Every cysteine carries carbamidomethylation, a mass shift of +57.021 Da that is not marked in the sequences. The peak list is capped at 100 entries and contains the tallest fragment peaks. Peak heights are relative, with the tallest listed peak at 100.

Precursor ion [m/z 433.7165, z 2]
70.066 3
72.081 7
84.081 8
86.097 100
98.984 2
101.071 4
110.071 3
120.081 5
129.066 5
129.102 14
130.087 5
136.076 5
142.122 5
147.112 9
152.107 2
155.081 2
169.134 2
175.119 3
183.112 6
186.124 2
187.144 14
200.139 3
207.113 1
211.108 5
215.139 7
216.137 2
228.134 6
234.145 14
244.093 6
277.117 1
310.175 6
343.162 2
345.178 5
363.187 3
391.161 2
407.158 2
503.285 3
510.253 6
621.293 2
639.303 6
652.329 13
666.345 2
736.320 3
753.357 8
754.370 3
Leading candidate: LNEFESK - very strong, 99%
Modified residues: none | Elemental formula: C38H59N9O14 | Calculated monoisotopic mass: 865.4181 Da | Intensity explained: 64% | Backbone bonds with an ion: 5 of 6 | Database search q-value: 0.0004 | Source protein: Malate dehydrogenase (A0A7M7Q803) | Protein's organism: Nasonia vitripennis | Neutral mass: 865.418 Da
Assigned peaks: {"y1": 147.112, "y2": 234.145, "y3": 363.187, "y4": 510.253, "y5": 639.303, "b2": 228.134, "y1-18": 129.102, "y1-17": 130.087, "y2-18": 216.137, "y3-18": 345.178, "y5-18": 621.293, "y6-17": 736.320, "b2-17": 211.108, "a2": 200.139, "internal NE": 244.093, "internal EF": 277.117, "internal NEF": 391.161, "imm K-17": 84.081, "imm L/I": 86.097, "imm F": 120.081}

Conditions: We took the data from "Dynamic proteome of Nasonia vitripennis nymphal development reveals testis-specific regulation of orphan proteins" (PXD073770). Organism(s): Nasonia vitripennis. The peptides result from digestion with trypsin. MS instrument: Q Exactive HF.